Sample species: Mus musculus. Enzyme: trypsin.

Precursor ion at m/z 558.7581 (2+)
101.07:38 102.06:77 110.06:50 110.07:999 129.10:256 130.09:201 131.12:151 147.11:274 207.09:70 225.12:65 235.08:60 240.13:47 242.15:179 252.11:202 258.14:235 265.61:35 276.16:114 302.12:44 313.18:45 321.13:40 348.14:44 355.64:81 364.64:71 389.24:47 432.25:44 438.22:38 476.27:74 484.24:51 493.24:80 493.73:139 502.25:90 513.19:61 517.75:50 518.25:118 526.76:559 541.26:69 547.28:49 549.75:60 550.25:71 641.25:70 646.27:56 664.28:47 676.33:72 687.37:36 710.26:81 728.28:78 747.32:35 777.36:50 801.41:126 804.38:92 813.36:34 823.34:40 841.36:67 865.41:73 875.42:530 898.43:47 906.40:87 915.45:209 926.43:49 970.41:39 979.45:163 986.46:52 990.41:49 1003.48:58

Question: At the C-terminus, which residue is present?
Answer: Lysine, written K.

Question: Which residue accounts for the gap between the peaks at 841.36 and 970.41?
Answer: gap=129.05; residue=glutamate (E); residue mass=129.04

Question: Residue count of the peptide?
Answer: 9 amino acid residues.

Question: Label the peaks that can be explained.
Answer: 101.07: imm. Q; 102.06: imm. E; 110.07: imm. H; 129.10: y1-H2O; 130.09: y1-NH3; 147.11: y1; 235.08: b2-NH3; 252.11: b2; 258.14: y2-H2O; 276.16: y2; 321.13: b5(2+); 348.14: b3-H2O; 355.64: b6-H2O(2+); 364.64: b6(2+); 389.24: y3; 476.27: y4; 513.19: b4; 526.76: precursor-CH4SO(2+); 549.75: precursor-H2O(2+); 550.25: precursor-NH3(2+); 641.25: b5; 664.28: b6-CH4SO; 687.37: y6-CH4SO; 710.26: b6-H2O; 728.28: b6; 777.36: b7-CH4SO; 801.41: y7-CH4SO; 823.34: b7-H2O; 841.36: b7; 865.41: y7; 906.40: b8-CH4SO; 915.45: y8-CH4SO; 970.41: b8; 979.45: y8

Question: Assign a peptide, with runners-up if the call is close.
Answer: HNNM(ox)QSLEK (0.99)

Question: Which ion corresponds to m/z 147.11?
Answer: The identity of the m/z 147.11 peak is y1: the last residue (K), charge 1+.

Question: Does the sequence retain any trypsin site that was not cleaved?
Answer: There are none.

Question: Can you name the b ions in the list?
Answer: b2, b4, b5, b6, b7 and b8.